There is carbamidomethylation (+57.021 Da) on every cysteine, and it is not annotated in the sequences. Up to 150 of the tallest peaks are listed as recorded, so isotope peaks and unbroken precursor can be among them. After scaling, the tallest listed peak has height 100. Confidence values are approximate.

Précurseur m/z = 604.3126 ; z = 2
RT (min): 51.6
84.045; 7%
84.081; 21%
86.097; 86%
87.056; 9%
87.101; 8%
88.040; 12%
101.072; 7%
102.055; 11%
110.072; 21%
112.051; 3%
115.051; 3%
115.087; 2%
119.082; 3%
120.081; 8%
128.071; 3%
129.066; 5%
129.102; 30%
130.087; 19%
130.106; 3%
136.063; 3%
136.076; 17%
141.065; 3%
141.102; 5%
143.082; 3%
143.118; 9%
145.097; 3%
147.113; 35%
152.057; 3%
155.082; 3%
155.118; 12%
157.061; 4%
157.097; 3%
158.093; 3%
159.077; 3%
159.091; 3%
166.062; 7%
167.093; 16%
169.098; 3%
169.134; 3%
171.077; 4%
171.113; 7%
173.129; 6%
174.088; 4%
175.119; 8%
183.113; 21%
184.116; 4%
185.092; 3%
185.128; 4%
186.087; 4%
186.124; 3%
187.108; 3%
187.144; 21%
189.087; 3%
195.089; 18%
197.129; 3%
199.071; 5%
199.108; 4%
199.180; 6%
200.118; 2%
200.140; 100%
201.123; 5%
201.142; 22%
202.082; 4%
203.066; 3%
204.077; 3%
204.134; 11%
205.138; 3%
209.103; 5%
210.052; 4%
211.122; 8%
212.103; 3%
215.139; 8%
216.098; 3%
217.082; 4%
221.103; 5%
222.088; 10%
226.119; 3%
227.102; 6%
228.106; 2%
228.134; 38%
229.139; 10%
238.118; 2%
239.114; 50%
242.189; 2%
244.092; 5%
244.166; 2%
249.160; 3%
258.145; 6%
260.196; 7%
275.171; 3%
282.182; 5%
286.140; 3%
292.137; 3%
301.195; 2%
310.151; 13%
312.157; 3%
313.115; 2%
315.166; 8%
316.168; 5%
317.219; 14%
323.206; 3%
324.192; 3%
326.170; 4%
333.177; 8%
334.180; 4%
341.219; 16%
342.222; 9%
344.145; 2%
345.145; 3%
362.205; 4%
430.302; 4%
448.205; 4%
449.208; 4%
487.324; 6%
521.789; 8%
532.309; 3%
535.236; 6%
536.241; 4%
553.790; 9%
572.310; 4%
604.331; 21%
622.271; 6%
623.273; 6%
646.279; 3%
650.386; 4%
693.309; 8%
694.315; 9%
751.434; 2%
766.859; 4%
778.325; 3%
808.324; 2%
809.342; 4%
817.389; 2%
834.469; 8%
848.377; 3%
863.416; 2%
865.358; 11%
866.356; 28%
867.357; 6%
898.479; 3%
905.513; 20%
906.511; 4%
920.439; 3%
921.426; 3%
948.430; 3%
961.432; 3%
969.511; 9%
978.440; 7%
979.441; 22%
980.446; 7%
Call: THAM[Oxidation]TYGIGLK (firm, 99%)
Formula: C53H86N14O16S; Bonds covered: 10 of 10; Source protein: Electron transfer flavoprotein-ubiquinone oxidoreductase, mitochondrial (let-721, Q11190); Residues: 246-256; Taxon: Caenorhabditis elegans; Observed mass: 1206.611 Da
Identified fragments: 84.081 is immonium K-NH3; 86.097 is immonium L/I; 87.101 is immonium L/I 13C; 110.072 is immonium H; 129.102 is y1-H2O; 130.087 is y1-NH3; 130.106 is y1-H2O 13C; 136.076 is immonium Y; 147.113 is y1; 211.122 is a2; 221.103 is b2-H2O; 228.134 is GIG internal; 229.139 is GIG internal 13C; 239.114 is b2; 242.189 is y2-H2O; 244.166 is y5^2+; 260.196 is y2; 292.137 is b3-H2O; 310.151 is b3; 317.219 is y3; 341.219 is GIGL internal; 430.302 is y4; 487.324 is y5; 521.789 is y10-CH4SO^2+; 553.790 is y10^2+; 572.310 is precursor-CH4SO^2+; 650.386 is y6; 751.434 is y7; 778.325 is b7; 834.469 is y8-CH4SO; 898.479 is y8; 905.513 is y9-CH4SO; 906.511 is y9-CH4SO 13C; 948.430 is b9; 969.511 is y9

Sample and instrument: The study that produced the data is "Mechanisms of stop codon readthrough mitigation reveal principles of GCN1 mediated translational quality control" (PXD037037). The study's record names Caenorhabditis elegans and Homo sapiens. The protease used was trypsin. The fragmentation method was HCD, and the measurements were made on Q Exactive HF.